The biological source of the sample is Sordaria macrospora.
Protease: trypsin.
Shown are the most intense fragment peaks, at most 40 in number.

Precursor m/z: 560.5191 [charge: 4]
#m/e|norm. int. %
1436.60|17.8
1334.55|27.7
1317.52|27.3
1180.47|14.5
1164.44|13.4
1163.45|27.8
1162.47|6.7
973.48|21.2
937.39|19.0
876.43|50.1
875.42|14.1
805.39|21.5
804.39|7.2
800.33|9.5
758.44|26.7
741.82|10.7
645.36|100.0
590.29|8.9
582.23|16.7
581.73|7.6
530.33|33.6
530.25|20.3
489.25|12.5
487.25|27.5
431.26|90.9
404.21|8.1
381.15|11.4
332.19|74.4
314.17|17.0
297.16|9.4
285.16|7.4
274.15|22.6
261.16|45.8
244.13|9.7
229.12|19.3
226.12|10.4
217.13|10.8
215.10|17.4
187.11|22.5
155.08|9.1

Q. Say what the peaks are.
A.
- y2, 261.16
- y3, 332.19
- y4, 431.26
- y5, 530.33
- y6, 645.36
- y7, 758.44
- b3, 381.15
- b7, 800.33
- b8, 937.39
- b10, 1180.47
- b12, 1334.55
- y2-17, 244.13
- y6-18(2+), 314.17
- b10-18, 1162.47
- b10-17, 1163.45
- b10-18(2+), 581.73
- b10-17(2+), 582.23
- b12-17, 1317.52
- int DV-28, 187.11
- int DV, 215.10
- int LD, 229.12
- int VAN, 285.16

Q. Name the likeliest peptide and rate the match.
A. QDHNGFTHQDPGFLDVVANK (99%)
Another precursor seems to contribute: FPADVWGAEK, 2+, precursor 560.28. Ions: y4 404.21, y5 590.29, y7 804.39, y8 875.42